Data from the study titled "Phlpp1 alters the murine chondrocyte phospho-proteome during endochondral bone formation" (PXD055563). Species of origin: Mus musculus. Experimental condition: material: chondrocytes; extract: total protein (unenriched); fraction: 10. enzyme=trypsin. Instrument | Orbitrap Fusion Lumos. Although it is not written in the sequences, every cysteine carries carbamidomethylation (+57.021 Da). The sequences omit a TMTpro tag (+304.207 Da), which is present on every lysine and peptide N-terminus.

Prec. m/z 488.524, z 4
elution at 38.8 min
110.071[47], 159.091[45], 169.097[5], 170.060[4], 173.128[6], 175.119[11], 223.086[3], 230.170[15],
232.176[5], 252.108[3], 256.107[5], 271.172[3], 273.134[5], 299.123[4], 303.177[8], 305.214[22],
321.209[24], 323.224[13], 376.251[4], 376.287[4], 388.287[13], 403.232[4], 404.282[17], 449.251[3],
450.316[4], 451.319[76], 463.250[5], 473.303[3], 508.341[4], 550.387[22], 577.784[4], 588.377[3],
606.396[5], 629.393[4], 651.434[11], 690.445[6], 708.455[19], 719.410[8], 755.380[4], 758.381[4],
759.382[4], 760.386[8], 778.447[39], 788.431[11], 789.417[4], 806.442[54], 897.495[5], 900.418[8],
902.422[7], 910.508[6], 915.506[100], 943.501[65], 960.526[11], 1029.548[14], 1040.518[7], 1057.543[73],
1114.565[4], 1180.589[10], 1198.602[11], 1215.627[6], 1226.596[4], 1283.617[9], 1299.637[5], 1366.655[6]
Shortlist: {"RGGSGSHNWGTVK": 0.99}
Calculated mass: 1950.0681 Da | Matched intensity: 70% | Bonds covered: 8 of 12 | Protein: SERPINE1 mRNA-binding protein 1 (Serbp1, Q9CY58) | Organism: Mus musculus
Matched peaks: 110.071 = immonium H; 159.091 = immonium W; 252.108 = internal HN; 305.214 = cleaved tag; 451.319 = y1; 463.250 = b7-H2O^2; 550.387 = y2; 651.434 = y3; 690.445 = y4-H2O; 708.455 = y4; 719.410 = b5; 778.447 = a6; 788.431 = b6-H2O; 789.417 = b6-NH3; 806.442 = b6; 915.506 = a7; 943.501 = b7; 1029.548 = a8; 1040.518 = b8-NH3; 1057.543 = b8; 1226.596 = b9-NH3; 1283.617 = b10-NH3